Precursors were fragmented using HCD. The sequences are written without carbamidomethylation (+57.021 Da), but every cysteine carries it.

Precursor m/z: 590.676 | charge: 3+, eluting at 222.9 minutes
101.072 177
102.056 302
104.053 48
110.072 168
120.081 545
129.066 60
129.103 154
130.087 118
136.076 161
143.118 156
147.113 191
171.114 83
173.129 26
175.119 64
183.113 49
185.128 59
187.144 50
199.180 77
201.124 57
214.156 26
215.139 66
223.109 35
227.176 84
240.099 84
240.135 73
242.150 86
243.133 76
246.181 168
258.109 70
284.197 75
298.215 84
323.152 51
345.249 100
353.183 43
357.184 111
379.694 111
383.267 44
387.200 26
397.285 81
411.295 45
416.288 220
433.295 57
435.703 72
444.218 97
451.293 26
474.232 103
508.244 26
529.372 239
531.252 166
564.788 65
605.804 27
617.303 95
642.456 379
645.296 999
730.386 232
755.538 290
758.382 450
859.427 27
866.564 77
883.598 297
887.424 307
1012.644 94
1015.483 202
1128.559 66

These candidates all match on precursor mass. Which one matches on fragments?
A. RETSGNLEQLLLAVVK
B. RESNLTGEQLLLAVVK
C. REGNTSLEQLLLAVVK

A, namely RETSGNLEQLLLAVVK.

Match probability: 0.99
Assigned peaks: 147.11 is y1, 246.18 is y2, 345.25 is y3, 173.13 is y3^2, 416.29 is y4, 529.37 is y5, 642.46 is y6, 755.54 is y7, 883.60 is y8, 1012.64 is y9, 387.20 is b3, 474.23 is b4, 531.25 is b5, 645.30 is b6, 323.15 is b6^2, 758.38 is b7, 379.69 is b7^2, 887.42 is b8, 444.22 is b8^2, 1015.48 is b9, 508.24 is b9^2, 1128.56 is b10, 564.79 is b10^2, 129.10 is y1-H2O, 130.09 is y1-NH3, 435.70 is b8-NH3^2, 617.30 is a6, 730.39 is a7, 859.43 is a8, 143.12 is AV-CO internal, 171.11 is AV internal, 185.13 is LA internal, 199.18 is LL-CO internal, 214.16 is QL-CO internal, 215.14 is LE-CO internal, 227.18 is LL internal, 240.10 is EQ-H2O internal, 242.15 is QL internal, 243.13 is LE internal, 258.11 is EQ internal, 284.20 is LAV internal, 298.22 is LLA internal, 383.27 is LAVV internal, 411.30 is LLLA internal, 101.07 is Q immonium, 102.06 is E immonium